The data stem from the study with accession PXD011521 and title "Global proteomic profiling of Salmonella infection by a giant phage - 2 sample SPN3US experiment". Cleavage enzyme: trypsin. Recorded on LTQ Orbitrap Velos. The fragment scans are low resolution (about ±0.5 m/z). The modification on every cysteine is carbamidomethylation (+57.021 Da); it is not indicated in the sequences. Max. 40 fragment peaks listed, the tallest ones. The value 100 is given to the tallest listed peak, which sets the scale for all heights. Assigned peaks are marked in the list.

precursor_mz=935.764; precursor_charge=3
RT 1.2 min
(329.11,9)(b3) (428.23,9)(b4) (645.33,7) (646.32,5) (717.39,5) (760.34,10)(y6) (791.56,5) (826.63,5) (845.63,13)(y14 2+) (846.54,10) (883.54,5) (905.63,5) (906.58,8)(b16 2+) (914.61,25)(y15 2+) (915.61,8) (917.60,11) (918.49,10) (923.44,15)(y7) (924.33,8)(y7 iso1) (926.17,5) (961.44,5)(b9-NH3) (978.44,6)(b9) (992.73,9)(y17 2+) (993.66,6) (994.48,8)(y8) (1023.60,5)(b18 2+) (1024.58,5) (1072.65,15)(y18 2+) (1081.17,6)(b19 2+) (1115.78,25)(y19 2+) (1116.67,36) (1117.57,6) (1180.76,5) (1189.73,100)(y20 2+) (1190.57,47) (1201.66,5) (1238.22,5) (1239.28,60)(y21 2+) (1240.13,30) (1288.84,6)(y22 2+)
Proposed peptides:
1. DNVVFSCGVHPLNQDEAYDVEELR	secure, 99%
Elemental formula: C120H181N33O43S; Bonds covered: 12 of 23; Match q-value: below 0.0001; Precursor neutral mass: 2804.270 Da; Residues whose order the peaks leave open: D1-N2, G8-V9, P11-E16, V20-R24